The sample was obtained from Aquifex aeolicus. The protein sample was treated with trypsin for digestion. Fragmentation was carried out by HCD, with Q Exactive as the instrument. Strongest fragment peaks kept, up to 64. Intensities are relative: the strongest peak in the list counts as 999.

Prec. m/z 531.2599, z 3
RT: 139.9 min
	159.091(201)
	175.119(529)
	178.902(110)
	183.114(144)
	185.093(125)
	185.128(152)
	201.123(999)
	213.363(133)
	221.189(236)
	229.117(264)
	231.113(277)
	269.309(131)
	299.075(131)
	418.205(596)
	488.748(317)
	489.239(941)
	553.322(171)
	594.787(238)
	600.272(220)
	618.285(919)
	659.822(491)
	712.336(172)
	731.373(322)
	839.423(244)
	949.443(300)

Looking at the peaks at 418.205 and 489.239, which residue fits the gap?
Observed difference: 71.034. Matching residue: alanine (A). Residue mass: 71.037.

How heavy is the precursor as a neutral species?
1590.758 Da [(m/z − 1.00728) × 3].

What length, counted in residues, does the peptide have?
15 residues in total.

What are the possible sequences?
1. DLETAISMIEAGADR	0.99

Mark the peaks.
- y1, 175.12
- AI internal, 185.13
- a2, 201.12
- b2, 229.12
- y4, 418.21
- y5, 489.24
- y6-H2O, 600.27
- y6, 618.29
- y7, 731.37
- y9, 949.44

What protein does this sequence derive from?
Deoxyribose-phosphate aldolase (deoC, O66540), residues 186 to 200.

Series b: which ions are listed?
b2.

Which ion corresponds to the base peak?
m/z 201.123: a2, the first 2 residues (DL), charge 1+, minus CO.